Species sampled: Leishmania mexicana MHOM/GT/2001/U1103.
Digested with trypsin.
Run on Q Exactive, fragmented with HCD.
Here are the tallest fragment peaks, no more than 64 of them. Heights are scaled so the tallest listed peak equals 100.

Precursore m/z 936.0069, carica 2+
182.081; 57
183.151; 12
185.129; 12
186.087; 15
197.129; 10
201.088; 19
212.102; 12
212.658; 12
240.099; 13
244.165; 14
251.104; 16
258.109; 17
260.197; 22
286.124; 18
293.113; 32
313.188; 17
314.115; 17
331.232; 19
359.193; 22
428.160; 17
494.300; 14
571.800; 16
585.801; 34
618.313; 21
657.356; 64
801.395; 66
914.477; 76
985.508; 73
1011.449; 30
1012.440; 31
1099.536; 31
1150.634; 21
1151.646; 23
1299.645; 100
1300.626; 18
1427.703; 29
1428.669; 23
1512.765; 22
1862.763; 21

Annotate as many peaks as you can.
ion	m/z
y2	260.20
y3	331.23
b7	801.40
b8	914.48
b9	985.51
b10	1099.54
b11++	585.80
b12	1299.65
b13	1427.70
AI internal	185.13
AN internal	186.09
EA internal	201.09
EQ-H2O internal	240.10
EQ internal	258.11
QIA internal	313.19

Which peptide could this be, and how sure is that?
RLMEEAAIANAEQIALK
Posterior probability: 99%

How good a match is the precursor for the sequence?
Computed m/z 936.0064, giving +0.5 ppm error.

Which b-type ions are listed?
b7, b8, b9, b10, b11, b12 and b13.

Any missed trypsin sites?
1, on the C-terminal side of R1.